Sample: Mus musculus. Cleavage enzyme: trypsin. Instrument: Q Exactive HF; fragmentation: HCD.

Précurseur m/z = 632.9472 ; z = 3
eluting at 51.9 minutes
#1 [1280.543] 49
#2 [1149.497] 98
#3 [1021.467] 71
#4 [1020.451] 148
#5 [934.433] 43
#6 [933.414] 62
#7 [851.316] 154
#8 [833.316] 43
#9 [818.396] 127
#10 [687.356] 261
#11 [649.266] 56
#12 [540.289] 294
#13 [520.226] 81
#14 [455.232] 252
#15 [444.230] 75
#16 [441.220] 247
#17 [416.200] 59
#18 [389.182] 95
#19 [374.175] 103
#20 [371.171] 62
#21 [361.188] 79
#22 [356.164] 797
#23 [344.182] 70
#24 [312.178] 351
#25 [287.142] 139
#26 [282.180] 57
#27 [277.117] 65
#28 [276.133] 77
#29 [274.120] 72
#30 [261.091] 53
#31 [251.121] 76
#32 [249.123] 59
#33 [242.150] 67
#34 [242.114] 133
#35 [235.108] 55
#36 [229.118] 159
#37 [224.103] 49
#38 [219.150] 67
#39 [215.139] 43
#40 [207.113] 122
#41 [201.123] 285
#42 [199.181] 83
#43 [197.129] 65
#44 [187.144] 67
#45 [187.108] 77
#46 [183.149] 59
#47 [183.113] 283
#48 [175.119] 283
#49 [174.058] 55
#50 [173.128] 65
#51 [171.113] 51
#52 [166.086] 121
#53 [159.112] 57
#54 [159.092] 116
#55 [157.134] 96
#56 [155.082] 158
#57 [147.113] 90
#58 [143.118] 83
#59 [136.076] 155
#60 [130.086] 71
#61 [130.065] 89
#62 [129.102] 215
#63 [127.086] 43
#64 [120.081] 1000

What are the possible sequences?
- LDPGSFMESDMFVEHR (prob. 99%)

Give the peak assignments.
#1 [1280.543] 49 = y10
#2 [1149.497] 98 = y9
#3 [1021.467] 71 = ?
#4 [1020.451] 148 = y8
#5 [934.433] 43 = ?
#6 [933.414] 62 = ?
#7 [851.316] 154 = ?
#8 [833.316] 43 = ?
#9 [818.396] 127 = y6
#10 [687.356] 261 = y5
#11 [649.266] 56 = internal-PGSFME
#12 [540.289] 294 = y4
#13 [520.226] 81 = internal-PGSFM
#14 [455.232] 252 = ?
#15 [444.230] 75 = ?
#16 [441.220] 247 = y3
#17 [416.200] 59 = ?
#18 [389.182] 95 = internal-PGSF
#19 [374.175] 103 = ?
#20 [371.171] 62 = ?
#21 [361.188] 79 = ?
#22 [356.164] 797 = ?
#23 [344.182] 70 = y5++
#24 [312.178] 351 = y2
#25 [287.142] 139 = ?
#26 [282.180] 57 = ?
#27 [277.117] 65 = ?
#28 [276.133] 77 = ?
#29 [274.120] 72 = ?
#30 [261.091] 53 = ?
#31 [251.121] 76 = ?
#32 [249.123] 59 = ?
#33 [242.150] 67 = ?
#34 [242.114] 133 = internal-PGS
#35 [235.108] 55 = ?
#36 [229.118] 159 = b2
#37 [224.103] 49 = internal-PGS-H2O
#38 [219.150] 67 = ?
#39 [215.139] 43 = ?
#40 [207.113] 122 = ?
#41 [201.123] 285 = a2
#42 [199.181] 83 = ?
#43 [197.129] 65 = ?
#44 [187.144] 67 = ?
#45 [187.108] 77 = ?
#46 [183.149] 59 = ?
#47 [183.113] 283 = ?
#48 [175.119] 283 = y1
#49 [174.058] 55 = ?
#50 [173.128] 65 = ?
#51 [171.113] 51 = ?
#52 [166.086] 121 = ?
#53 [159.112] 57 = ?
#54 [159.092] 116 = ?
#55 [157.134] 96 = ?
#56 [155.082] 158 = ?
#57 [147.113] 90 = ?
#58 [143.118] 83 = ?
#59 [136.076] 155 = ?
#60 [130.086] 71 = ?
#61 [130.065] 89 = ?
#62 [129.102] 215 = ?
#63 [127.086] 43 = ?
#64 [120.081] 1000 = imm F

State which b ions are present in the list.
b2.